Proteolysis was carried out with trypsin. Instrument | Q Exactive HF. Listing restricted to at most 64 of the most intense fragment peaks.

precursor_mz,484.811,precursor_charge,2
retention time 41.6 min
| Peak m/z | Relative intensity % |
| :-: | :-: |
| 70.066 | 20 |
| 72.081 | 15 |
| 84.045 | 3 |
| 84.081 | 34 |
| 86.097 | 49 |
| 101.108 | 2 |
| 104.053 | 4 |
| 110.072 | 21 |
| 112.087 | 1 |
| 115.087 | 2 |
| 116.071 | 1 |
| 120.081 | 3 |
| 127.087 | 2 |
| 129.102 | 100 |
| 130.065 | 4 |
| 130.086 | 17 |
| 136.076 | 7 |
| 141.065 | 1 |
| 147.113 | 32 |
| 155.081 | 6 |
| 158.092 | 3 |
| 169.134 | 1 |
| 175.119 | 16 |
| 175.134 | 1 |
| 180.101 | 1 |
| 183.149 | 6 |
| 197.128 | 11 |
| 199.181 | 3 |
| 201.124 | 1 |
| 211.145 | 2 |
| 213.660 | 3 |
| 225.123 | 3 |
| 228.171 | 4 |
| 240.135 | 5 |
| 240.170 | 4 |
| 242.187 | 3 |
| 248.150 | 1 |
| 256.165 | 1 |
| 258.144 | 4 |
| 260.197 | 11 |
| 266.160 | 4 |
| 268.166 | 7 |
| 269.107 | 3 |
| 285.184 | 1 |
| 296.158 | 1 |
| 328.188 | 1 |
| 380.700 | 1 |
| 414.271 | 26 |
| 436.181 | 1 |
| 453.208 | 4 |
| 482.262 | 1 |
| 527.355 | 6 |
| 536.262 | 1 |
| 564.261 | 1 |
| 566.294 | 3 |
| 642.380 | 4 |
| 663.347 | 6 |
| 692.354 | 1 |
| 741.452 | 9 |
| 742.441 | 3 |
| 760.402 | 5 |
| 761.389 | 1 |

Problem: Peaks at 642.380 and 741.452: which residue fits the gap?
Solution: gap=99.072; residue=valine (V); residue mass=99.068

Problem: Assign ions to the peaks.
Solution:
imm P: 70.066
imm V: 72.081
imm K-NH3: 84.081
imm L/I: 86.097
imm K: 101.108
y1-H2O: 129.102
y1-NH3: 130.086
y1: 147.113
b2-NH3: 211.145
b2: 228.171
y2-H2O: 242.187
y2: 260.197
internal LPG: 268.166
internal VDL: 328.188
y4: 414.271
y5: 527.355
y6: 642.380
y7: 741.452

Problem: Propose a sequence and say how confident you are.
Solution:
#1 VKVDLPGIK (99%)

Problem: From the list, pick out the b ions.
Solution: b2.

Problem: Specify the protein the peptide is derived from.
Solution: Uncharacterized protein (SAMN04488557_0418, A0A1I7MV72, Hyphomicrobium facile), residues 30 to 38; the same sequence is also encoded elsewhere (other genes: 1).